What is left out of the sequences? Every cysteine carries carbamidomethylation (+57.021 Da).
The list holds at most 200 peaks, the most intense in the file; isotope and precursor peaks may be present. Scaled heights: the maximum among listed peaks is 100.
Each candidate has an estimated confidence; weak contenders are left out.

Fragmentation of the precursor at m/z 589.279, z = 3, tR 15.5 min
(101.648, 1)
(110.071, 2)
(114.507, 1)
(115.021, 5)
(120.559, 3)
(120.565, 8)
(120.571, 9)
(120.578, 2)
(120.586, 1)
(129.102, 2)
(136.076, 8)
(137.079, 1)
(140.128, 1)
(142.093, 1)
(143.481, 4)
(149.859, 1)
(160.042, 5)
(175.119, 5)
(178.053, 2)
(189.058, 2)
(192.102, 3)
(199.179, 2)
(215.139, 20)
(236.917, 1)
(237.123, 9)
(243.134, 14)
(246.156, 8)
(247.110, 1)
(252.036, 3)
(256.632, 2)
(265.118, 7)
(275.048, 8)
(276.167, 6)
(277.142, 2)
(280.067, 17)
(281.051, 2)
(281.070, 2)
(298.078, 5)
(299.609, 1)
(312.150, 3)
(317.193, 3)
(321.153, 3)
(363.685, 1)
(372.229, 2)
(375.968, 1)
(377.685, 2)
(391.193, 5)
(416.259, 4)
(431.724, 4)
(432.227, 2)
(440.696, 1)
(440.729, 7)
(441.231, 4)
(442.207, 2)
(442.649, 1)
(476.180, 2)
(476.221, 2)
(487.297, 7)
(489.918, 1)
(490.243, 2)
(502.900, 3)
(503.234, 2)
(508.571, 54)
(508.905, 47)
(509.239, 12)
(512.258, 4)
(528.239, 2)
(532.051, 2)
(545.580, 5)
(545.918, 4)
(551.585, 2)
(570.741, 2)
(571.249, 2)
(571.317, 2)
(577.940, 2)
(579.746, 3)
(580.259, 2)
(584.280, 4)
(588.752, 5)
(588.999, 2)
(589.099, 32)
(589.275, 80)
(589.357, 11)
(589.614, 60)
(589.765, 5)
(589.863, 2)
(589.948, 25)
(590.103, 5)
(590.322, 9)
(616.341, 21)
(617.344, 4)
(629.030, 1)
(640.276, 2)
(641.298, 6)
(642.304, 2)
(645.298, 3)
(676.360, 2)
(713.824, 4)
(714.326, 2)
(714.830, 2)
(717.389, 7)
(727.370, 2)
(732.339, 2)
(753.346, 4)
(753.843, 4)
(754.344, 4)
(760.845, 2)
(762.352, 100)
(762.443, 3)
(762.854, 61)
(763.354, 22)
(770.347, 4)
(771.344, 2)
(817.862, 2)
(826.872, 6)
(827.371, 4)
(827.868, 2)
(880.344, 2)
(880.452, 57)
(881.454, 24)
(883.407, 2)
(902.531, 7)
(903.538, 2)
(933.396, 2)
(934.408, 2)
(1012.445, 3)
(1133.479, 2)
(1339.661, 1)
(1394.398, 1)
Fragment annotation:
- 110.071: imm(H)
- 136.076: imm(Y)
- 137.079: imm(Y) 13C
- 175.119: y1
- 215.139: a2
- 243.134: b2
- 246.156: y2
- 256.632: y4 2+
- 312.150: y5-H2O 2+
- 321.153: y5 2+
- 476.221: y11 3+
- 508.571: y12 3+
- 508.905: y12 3+ 13C
- 509.239: y12 3+ 13C2
- 512.258: y4
- 551.585: y13 3+
- 589.275: p 3+
- 589.614: p 3+ 13C
- 589.948: p 3+ 13C2
- 641.298: y5
- 642.304: y5 13C
- 645.298: y10 2+
- 713.824: y11 2+
- 714.326: y11 2+ 13C
- 714.830: y11 2+ 13C2
- 753.346: y12-H2O 2+
- 753.843: y12-NH3 2+
- 754.344: y12-NH3 2+ 13C
- 760.845: b12 2+
- 762.352: y12 2+
- 762.854: y12 2+ 13C
- 763.354: y12 2+ 13C2
- 770.347: y6
- 771.344: y6 13C
- 817.862: y13-H2O 2+
- 826.872: y13 2+
- 827.371: y13 2+ 13C
- 827.868: y13 2+ 13C2
- 933.396: y7
- 934.408: y7 13C
- 1133.479: y9
Candidate: IEPHREAYEEHEAR
Match probability: 99%
Molecular formula: C75H112N24O26 | Bond coverage: 11 of 13 | Protein: Chromosome condensation protein dpy-27 (dpy-27, P48996) | Location: 1098-1111 | Taxon: Caenorhabditis elegans | Observed mass: 1764.815 Da | Residues the ladder does not order: E6-A7, H11-E12

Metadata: Sampled organism(s): Caenorhabditis elegans. The sample: treatment: BS3 cross-linking; dose: 0.5 mM BS3; extract: in-gel trypsin digest of cross-linked bands. The protease here was trypsin. The spectra were recorded on Orbitrap Ascend.